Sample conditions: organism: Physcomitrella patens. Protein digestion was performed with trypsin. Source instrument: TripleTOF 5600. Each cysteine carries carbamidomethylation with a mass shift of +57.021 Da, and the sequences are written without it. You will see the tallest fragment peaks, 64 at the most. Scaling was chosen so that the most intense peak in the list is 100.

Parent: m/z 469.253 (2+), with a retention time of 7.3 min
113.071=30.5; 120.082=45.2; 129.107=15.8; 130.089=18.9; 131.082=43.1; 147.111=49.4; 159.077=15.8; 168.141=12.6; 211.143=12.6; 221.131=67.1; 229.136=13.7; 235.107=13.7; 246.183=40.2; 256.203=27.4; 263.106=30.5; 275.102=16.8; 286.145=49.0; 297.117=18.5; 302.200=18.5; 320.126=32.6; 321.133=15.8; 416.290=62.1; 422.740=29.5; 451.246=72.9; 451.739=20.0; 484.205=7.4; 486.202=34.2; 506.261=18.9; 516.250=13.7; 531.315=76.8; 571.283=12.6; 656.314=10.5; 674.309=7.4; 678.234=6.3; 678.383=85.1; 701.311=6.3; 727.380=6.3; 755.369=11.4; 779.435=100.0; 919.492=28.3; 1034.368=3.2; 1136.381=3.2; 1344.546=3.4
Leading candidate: GTTFDGLVK
How sure: secure, 99%
Modifications: none; Bonds covered: 6 of 8; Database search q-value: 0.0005; Neutral mass: 936.491 Da
Matched peaks:
113.071=30.5 ?; 120.082=45.2 imm(F); 129.107=15.8 ?; 130.089=18.9 y_1-NH3; 131.082=43.1 a_2; 147.111=49.4 y_1; 159.077=15.8 b_2; 168.141=12.6 ?; 211.143=12.6 ?; 221.131=67.1 ?; 229.136=13.7 ?; 235.107=13.7 int FD-CO; 246.183=40.2 y_2; 256.203=27.4 ?; 263.106=30.5 int FD; 275.102=16.8 ?; 286.145=49.0 ?; 297.117=18.5 ?; 302.200=18.5 ?; 320.126=32.6 int FDG; 321.133=15.8 ?; 416.290=62.1 y_4; 422.740=29.5 ?; 451.246=72.9 ?; 451.739=20.0 ?; 484.205=7.4 ?; 486.202=34.2 ?; 506.261=18.9 ?; 516.250=13.7 ?; 531.315=76.8 y_5; 571.283=12.6 ?; 656.314=10.5 ?; 674.309=7.4 b_7-H2O; 678.234=6.3 ?; 678.383=85.1 y_6; 701.311=6.3 ?; 727.380=6.3 ?; 755.369=11.4 ?; 779.435=100.0 y_7; 919.492=28.3 ?; 1034.368=3.2 ?; 1136.381=3.2 ?; 1344.546=3.4 ?